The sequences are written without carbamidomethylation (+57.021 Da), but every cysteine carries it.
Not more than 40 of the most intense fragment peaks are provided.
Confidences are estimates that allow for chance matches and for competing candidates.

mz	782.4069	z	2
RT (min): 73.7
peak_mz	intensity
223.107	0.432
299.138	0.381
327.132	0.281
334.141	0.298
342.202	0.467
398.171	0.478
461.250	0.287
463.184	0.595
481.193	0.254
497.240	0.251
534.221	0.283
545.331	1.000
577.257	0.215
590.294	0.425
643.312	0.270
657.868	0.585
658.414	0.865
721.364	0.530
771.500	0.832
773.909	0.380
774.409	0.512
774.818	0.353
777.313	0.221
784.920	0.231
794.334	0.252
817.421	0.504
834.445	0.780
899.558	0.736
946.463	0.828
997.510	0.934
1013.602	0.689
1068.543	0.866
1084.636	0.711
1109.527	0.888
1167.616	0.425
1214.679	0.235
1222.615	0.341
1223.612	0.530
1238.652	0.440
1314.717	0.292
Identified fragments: {"342.202": "b3+", "461.250": "y3+", "590.294": "y4+", "817.421": "y6+", "946.463": "y7+", "1109.527": "y8+", "1222.615": "y9+"}
Proposed peptide: LDILYENIEWQK 99%
Mods: none; Molecular formula: C73H110N16O22; Share of listed intensity explained: 19%; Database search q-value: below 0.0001; Precursor neutral mass: 1562.799 Da; Order taken from the database: L1-I3, N7-I8, W10-K12

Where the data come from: The sample material stems from Adineta vaga. The sample: material: whole animal soluble protein extract. Enzyme: trypsin. MS/MS acquired on timsTOF Pro.